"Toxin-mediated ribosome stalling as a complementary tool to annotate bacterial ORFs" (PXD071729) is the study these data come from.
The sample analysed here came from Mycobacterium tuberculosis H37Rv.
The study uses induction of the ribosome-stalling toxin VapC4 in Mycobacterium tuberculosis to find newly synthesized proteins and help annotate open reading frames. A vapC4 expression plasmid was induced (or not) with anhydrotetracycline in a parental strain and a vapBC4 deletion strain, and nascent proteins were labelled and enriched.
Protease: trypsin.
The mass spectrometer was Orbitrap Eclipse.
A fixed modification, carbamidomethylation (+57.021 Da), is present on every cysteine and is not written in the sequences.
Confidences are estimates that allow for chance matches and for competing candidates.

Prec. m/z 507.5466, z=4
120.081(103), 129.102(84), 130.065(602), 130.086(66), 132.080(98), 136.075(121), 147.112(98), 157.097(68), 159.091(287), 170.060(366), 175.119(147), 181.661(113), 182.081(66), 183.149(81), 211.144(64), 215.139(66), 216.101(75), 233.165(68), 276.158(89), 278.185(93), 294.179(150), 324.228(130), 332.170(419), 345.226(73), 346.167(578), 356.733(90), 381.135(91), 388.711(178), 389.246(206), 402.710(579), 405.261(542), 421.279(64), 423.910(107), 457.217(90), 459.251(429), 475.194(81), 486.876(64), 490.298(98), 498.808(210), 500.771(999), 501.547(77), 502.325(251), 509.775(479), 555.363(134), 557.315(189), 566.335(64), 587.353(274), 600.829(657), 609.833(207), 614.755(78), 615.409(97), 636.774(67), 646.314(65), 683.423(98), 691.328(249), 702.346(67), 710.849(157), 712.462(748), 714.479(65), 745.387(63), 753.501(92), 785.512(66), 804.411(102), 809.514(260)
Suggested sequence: GRENPHILTLSPPILLEK
Match probability: 99%
Modified residues: none | Formula: C92H155N25O26 | Error: -0.1 ppm | Matched intensity: 58% | Bond coverage: 11 of 17 | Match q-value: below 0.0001 | Neutral mass: 2026.157 Da
Peak annotations: b9-H2O^2 at 500.771; y6 at 712.462; b11-H2O^2 at 600.829; b7^2 at 402.710; b6^2 at 346.167; y7^2 at 405.261; b9^2 at 509.775; b8^2 at 459.251; y7 at 809.514; y4 at 502.325; b6 at 691.328; b11^2 at 609.833; b10-H2O^2 at 557.315; int. PIL at 324.228; b7 at 804.411; y1 at 147.112; y5 at 615.409; b4 at 457.217; y6^2 at 356.733; y2 at 276.158; y1-H2O at 129.102; int. PI-CO at 183.149; y1-NH3 at 130.086; int. LT at 215.139; int. PI at 211.144; int. PPIL at 421.279